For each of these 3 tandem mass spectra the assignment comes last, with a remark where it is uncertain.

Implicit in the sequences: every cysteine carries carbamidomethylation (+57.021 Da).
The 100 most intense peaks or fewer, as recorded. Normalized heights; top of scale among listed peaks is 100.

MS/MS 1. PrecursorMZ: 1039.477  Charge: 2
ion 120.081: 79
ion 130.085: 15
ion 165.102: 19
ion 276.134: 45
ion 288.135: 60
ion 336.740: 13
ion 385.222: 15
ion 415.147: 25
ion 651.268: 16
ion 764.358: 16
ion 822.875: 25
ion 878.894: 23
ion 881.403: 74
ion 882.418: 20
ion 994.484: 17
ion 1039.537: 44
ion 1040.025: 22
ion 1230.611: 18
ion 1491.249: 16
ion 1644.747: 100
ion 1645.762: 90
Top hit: GTFQPDSDVHISFEDQQK
Match probability: 60%
Matched peaks: 120.081 is immonium F, 130.085 is y1-NH3, 276.134 is int FQ, 288.135 is b3-H2O, 385.222 is y3-H2O, 415.147 is int PDSD, 651.268 is int PDSDVH, 822.875 is y14 2+, 881.403 is y7, 994.484 is y8, 1230.611 is y10, 1644.747 is y14, 1645.762 is y14 M+1

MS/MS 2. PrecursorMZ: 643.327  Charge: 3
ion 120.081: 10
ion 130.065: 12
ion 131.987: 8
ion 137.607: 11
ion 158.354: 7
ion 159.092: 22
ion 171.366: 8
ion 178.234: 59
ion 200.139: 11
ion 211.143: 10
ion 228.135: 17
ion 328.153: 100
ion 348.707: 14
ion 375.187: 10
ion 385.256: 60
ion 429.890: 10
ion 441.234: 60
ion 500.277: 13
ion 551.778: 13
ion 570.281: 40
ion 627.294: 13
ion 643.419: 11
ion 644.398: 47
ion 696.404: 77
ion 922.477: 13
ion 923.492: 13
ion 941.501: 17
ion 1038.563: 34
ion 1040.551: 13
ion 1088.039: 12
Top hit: LNTFNNWPSSAPVDPIR
Match probability: 90%
Matched peaks: 120.081 is immonium F, 159.092 is immonium W, 200.139 is a2, 211.143 is int PI, 228.135 is b2, 348.707 is y6 2+, 385.256 is y3, 500.277 is y4, 696.404 is y6, 923.492 is y9-H2O, 941.501 is y9, 1038.563 is y10

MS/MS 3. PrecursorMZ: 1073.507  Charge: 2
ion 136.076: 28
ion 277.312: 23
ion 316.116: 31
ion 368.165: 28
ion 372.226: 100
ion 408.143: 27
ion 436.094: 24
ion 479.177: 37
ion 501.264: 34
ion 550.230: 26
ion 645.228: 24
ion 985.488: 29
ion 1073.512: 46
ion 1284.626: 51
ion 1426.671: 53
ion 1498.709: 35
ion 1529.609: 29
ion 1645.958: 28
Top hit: YEDAVAAAAANNAANIDEPQK
Match probability: 90%
Matched peaks: 136.076 is immonium Y, 316.116 is int EDA, 372.226 is y3, 408.143 is b3, 479.177 is b4, 501.264 is y4, 985.488 is y9, 1073.512 is precursor 2+, 1284.626 is y12, 1426.671 is y14

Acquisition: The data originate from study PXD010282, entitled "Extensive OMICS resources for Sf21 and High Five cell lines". Organisms in this study: Spodoptera frugiperda and Trichoplusia ni. Proteolysis was carried out with trypsin. Note that fragments of known charge are reported as if singly charged.